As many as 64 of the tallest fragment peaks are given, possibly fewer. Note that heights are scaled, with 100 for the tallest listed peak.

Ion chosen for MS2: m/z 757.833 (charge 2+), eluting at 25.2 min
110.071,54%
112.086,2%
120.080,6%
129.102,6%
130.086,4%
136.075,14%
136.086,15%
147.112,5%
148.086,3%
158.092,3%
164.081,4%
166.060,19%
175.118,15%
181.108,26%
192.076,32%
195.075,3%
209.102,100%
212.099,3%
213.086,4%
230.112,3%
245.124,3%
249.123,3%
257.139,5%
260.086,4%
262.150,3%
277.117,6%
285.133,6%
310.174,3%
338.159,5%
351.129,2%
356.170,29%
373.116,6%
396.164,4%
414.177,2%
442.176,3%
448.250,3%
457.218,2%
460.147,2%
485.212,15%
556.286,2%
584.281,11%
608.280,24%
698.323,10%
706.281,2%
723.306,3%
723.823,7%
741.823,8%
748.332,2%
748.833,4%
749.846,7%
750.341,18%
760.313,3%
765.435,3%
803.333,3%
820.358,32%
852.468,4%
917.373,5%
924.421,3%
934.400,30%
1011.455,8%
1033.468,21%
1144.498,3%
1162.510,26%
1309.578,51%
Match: GDSMISSATSDTGSAK
Conf.: low, 55%
Neutral mass: 1513.651 Da
Interpreted peaks:
110.071,54% unassigned
112.086,2% unassigned
120.080,6% unassigned
129.102,6% y1-H2O
130.086,4% y1-NH3
136.075,14% unassigned
136.086,15% unassigned
147.112,5% y1
148.086,3% unassigned
158.092,3% unassigned
164.081,4% unassigned
166.060,19% unassigned
175.118,15% unassigned
181.108,26% unassigned
192.076,32% unassigned
195.075,3% unassigned
209.102,100% unassigned
212.099,3% unassigned
213.086,4% unassigned
230.112,3% unassigned
245.124,3% unassigned
249.123,3% unassigned
257.139,5% unassigned
260.086,4% b3
262.150,3% unassigned
277.117,6% unassigned
285.133,6% unassigned
310.174,3% unassigned
338.159,5% unassigned
351.129,2% unassigned
356.170,29% unassigned
373.116,6% b4-H2O
396.164,4% unassigned
414.177,2% unassigned
442.176,3% unassigned
448.250,3% unassigned
457.218,2% unassigned
460.147,2% unassigned
485.212,15% unassigned
556.286,2% unassigned
584.281,11% unassigned
608.280,24% unassigned
698.323,10% unassigned
706.281,2% unassigned
723.306,3% unassigned
723.823,7% unassigned
741.823,8% unassigned
748.332,2% unassigned
748.833,4% prec-H2O++
749.846,7% unassigned
750.341,18% unassigned
760.313,3% unassigned
765.435,3% unassigned
803.333,3% unassigned
820.358,32% y9-NH3
852.468,4% unassigned
917.373,5% unassigned
924.421,3% y10
934.400,30% unassigned
1011.455,8% y11
1033.468,21% unassigned
1144.498,3% unassigned
1162.510,26% unassigned
1309.578,51% unassigned

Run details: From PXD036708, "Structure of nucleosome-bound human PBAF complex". Derived from Homo sapiens. Digestion was done with trypsin. The fragmentation method was HCD, and the measurements were made on Q Exactive.